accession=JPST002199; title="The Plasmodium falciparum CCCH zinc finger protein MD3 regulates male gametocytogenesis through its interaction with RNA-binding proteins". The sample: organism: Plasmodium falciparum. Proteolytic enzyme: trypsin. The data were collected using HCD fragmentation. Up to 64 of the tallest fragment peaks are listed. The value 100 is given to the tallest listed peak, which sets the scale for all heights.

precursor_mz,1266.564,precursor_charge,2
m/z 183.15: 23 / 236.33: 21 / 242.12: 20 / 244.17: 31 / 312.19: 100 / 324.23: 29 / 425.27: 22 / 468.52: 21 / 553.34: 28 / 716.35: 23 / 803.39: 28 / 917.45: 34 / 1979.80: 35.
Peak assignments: 244.17 y2, 312.19 b3, 324.23 internal-PII, 425.27 b4, 553.34 b5, 716.35 y6, 803.39 y7, 917.45 y8, 1979.80 y17
Top hit: TPIIQSEMDNNDQENSTQNEPK 90%
Theoretical neutral mass: 2531.1082 Da
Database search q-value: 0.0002